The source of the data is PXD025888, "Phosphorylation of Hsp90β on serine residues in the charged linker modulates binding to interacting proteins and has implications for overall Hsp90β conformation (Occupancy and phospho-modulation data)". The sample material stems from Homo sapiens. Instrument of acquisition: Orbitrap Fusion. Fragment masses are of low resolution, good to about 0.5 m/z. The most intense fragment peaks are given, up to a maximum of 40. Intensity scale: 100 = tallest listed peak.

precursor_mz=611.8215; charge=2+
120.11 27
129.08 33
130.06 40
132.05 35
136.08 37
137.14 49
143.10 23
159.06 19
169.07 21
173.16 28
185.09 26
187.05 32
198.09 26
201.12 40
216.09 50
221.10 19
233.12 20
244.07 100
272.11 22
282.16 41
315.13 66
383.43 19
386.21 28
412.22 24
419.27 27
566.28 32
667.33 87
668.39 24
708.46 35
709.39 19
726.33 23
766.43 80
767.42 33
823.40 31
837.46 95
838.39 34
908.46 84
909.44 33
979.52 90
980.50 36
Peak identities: imm. F = 120.11, imm. W = 159.06, y1 = 185.09, a2 = 216.09, b2 = 244.07, y2 = 282.16, b3 = 315.13, b4 = 386.21, y3 = 419.27, y4 = 566.28, y5 = 667.33, y5 isotope = 668.39, y6 = 766.43, y6 isotope = 767.42, y7 = 837.46, y7 isotope = 838.39, y8 = 908.46, y8 isotope = 909.44, y9 = 979.52, y9 isotope = 980.50
Proposed sequence: GWAAAVTFHPR[+10.0083] [99%]
PTMs: a heavy SILAC label on R11
Chemical formula: C51[13C]6H81N13[15N]4O13
Monoisotopic mass: 1221.6282 Da
Mass error: +0.2 ppm
Intensity explained: 64%
From protein: Phosphoribosylformylglycinamidine synthase (PFAS, O15067)
Position in protein: 1128-1138